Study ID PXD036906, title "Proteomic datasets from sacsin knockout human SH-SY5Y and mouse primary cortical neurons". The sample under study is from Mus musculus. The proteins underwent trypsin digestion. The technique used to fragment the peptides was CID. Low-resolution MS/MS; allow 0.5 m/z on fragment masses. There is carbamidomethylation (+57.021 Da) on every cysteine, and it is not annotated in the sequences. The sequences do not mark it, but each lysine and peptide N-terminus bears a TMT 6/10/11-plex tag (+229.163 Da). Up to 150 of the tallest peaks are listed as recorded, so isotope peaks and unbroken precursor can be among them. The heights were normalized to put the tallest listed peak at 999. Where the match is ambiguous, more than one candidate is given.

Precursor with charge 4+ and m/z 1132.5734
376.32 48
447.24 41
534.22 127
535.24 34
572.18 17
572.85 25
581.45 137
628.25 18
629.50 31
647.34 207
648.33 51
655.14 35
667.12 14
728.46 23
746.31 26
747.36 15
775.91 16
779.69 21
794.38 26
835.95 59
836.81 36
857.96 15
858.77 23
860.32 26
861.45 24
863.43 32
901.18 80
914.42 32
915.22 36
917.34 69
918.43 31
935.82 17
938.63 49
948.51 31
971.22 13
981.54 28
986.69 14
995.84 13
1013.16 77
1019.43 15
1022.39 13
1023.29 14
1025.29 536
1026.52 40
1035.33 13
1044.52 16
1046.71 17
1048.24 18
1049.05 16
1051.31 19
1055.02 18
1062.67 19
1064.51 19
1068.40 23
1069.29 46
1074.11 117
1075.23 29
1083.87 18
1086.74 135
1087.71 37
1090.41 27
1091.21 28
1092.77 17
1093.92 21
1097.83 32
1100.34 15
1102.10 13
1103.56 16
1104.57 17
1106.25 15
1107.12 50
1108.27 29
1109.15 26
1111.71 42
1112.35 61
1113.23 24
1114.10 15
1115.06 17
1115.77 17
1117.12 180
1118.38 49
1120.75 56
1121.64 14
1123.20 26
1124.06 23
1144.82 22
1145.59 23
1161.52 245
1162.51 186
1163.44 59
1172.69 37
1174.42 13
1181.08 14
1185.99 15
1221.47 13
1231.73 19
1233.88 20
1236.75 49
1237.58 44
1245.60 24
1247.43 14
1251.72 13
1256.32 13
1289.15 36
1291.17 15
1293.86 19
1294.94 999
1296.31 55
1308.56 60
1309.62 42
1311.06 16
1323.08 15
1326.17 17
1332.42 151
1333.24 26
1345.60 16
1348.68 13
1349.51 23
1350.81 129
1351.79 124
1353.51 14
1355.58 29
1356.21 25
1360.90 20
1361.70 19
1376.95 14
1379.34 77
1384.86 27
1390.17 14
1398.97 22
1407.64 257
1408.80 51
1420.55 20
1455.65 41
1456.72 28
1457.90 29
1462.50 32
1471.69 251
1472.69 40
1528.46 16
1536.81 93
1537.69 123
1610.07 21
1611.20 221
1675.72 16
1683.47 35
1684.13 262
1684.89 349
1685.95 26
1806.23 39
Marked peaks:
  447.24 y2
  534.22 y3
  647.34 y4
  746.31 y5
  860.32 y6
  917.34 y7
  1161.52 y9
  581.45 y9++
  1308.56 y10
  1455.65 y11
  1086.74 b17++
  1172.69 b19++
  1350.81 b22++
  1407.64 b23++
  1471.69 b24++
  1536.81 b25++
  1684.13 b27++
  535.24 y3 iso1
  648.33 y4 iso1
  747.36 y5 iso1
  918.43 y7 iso1
  1162.51 y9 iso1
  1309.62 y10 iso1
  1456.72 y11 iso1
Proposed peptide: EGPEGANLFIYHLPQEFGDQDILQMFM(+15.99)PFGNVISAK
Reliability: 0.95
Modifications: oxidation on M27; Molecular formula: C202[13C]8H314N46[15N]2O59S2; Explained intensity: 30%; Bond coverage: 14 of 35; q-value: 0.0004; From protein: CUGBP Elav-like family member 2 (Celf2, Q9Z0H4); Stretches of unproven order: E1-F17, G18-D19, Q20-I22, P28-F29, A35-K36